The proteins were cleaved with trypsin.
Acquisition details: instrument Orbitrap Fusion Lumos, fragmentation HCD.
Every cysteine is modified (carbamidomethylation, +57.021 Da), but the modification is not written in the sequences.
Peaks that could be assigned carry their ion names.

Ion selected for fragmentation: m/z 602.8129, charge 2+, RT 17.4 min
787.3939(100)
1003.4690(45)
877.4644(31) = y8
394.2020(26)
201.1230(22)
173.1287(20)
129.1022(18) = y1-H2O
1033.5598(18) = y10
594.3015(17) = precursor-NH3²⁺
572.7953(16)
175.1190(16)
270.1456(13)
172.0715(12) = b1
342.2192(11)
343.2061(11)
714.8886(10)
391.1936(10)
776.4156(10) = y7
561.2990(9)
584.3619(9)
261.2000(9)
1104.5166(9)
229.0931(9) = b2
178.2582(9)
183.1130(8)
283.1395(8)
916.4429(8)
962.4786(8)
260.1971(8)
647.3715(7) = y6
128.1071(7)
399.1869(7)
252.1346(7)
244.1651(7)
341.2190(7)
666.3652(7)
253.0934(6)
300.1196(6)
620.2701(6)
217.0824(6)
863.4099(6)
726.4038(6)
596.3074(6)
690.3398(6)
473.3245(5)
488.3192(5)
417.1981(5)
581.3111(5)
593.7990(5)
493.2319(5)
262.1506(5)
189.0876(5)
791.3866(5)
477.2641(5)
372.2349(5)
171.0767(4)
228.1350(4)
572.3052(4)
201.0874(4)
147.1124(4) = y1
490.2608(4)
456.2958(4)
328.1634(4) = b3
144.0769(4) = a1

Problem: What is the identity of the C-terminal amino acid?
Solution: Lysine (K).

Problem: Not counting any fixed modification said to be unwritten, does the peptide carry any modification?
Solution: Yes. On the peptide: carbamylation on the N-terminus.

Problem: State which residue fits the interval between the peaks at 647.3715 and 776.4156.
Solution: Subtraction gives 129.0441, which matches the residue mass of glutamate (E) (129.0426).

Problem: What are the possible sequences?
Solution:
1. (carb)-QGVTEAAEKTK [0.90]

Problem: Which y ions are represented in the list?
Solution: y1, y6, y7, y8 and y10.

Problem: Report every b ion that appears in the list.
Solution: b1, b2 and b3.

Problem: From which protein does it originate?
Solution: Beta-synuclein (Sncb, Q91ZZ3), residues 24 to 34 (not unique: other genes encoding it, 1).

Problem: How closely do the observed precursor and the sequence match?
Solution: The theoretical m/z is 602.8120, which gives an error of +1.4 ppm.